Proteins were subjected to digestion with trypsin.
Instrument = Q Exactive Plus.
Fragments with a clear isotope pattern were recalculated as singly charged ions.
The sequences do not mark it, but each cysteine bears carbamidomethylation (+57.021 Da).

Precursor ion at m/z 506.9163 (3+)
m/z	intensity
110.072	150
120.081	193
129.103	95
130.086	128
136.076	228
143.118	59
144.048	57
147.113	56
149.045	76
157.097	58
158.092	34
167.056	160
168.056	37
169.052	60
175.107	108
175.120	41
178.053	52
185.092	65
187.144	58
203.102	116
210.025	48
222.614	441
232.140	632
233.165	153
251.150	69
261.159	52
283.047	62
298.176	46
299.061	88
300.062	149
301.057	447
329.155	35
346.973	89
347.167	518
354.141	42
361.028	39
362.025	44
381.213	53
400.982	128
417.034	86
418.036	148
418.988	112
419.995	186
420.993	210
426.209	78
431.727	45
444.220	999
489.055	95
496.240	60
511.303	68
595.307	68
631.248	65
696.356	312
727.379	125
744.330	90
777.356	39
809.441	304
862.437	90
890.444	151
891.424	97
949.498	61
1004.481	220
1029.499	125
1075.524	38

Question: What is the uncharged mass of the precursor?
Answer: Mass (neutral) 1517.727 Da, computed as (m/z − 1.00728) × 3.

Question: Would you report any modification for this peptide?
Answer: Yes. Reportable: deamidation on N11.

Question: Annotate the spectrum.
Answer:
110.07	imm H
120.08	imm F
136.08	imm Y
158.09	y1-NH3
175.12	y1
222.61	y4++
232.14	y2
233.17	a2
251.15	int. IH
261.16	b2
329.16	y3-H2O
347.17	y3
354.14	int. HTD
426.21	y4-H2O
444.22	y4
511.30	b4
727.38	b6
890.44	b7
1004.48	b8
1075.52	b9

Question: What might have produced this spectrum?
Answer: LFIHTDYNAPN(+0.98)GR
Posterior probability: 99%